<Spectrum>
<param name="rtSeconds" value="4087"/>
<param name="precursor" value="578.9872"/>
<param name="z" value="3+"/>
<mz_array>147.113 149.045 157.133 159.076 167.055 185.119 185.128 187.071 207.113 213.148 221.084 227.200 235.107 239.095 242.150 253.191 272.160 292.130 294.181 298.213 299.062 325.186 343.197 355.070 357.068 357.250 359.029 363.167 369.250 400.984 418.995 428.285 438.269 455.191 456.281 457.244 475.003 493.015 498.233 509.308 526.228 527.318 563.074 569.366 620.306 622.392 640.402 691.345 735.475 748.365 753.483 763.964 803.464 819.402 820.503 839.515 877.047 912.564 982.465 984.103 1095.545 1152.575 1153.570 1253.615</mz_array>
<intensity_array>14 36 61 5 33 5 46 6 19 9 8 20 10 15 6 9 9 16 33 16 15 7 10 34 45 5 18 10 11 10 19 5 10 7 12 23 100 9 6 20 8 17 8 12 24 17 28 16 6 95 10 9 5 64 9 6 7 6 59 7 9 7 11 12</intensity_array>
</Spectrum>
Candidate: ALLALTGIYAGAYYFK
Certainty: 0.99
Chemical formula: C86H127N17O21 | Calculated mass: 1733.9392 Da | Precursor mass error: +0.3 ppm | Intensity explained: 53% | Bond coverage: 14 of 15 | Neutral mass: 1733.940 Da
Labelled peaks:
ion	m/z
y1	147.113
y2	294.181
y3	457.244
y4	620.306
y5	691.345
y6	748.365
y7	819.402
y8	982.465
y9	1095.545
y10	1152.575
y11	1253.615
b2	185.128
b3	298.213
b4	369.250
b7	640.402
b8	753.483
b7-H2O	622.392
b8-H2O	735.475
a2	157.133
int TG	159.076
int YA-CO	207.113
int YA	235.107
int LTG	272.160
int YAG	292.130
int ALTG	343.197
int YAGA	363.167
int GAYY	455.191

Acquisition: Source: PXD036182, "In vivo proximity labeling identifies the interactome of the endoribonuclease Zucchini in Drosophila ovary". Sample organism: Drosophila melanogaster. TurboID proximity labeling in Drosophila ovaries was used to map the proximal proteome of the piRNA biogenesis endoribonuclease Zucchini (Zuc). Biotinylated peptides from ovaries expressing Zuc-TurboID were compared with a control TurboID construct, here a nuclear export signal (NES) TurboID. Sample conditions: material: ovary; extract: streptavidin-enriched biotinylated peptides. The digestion used trypsin. Fragment spectra were generated by HCD and measured on Orbitrap Eclipse.